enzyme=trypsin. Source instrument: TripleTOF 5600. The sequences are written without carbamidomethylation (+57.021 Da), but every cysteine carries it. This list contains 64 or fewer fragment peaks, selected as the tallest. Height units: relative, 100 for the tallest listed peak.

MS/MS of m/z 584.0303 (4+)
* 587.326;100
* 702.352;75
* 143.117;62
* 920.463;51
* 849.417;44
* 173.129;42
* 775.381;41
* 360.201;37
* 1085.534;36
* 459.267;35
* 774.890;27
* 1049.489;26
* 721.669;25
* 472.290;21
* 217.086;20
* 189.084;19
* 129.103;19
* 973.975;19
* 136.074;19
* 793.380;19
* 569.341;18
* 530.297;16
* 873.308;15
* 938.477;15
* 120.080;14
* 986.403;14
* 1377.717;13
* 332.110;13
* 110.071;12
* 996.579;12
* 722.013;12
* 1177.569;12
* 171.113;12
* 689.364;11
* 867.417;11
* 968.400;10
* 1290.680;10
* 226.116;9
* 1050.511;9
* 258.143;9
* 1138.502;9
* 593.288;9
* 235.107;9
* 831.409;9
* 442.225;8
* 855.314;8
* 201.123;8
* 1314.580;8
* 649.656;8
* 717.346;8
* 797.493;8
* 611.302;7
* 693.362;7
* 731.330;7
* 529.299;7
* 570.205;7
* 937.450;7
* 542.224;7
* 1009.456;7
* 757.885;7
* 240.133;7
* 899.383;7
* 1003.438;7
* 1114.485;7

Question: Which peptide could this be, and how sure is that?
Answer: GLSEDTTDHSLKEAFDGAVNAR
Confidence: confident, 99%

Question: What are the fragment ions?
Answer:
* 110.07 = Imm-H
* 120.08 = Imm-F
* 143.12 = a_2
* 171.11 = b_2
* 173.13 = int LS-CO
* 201.12 = int LS
* 240.13 = b_3-H2O
* 258.14 = b_3
* 332.11 = int SED
* 360.20 = y_3
* 459.27 = y_4
* 530.30 = y_5
* 587.33 = y_6
* 611.30 = y_17 3+
* 649.66 = y_18 3+
* 689.36 = y_13 2+
* 702.35 = y_7
* 721.67 = y_20 3+
* 757.89 = y_14 2+
* 831.41 = y_8-H2O
* 849.42 = y_8
* 920.46 = y_9
* 973.98 = y_18 2+
* 1049.49 = y_10
* 1138.50 = b_11-H2O
* 1290.68 = y_12
* 1377.72 = y_13

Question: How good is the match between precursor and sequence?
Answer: Referenced to the computed m/z of 584.0306, the error is -0.4 ppm.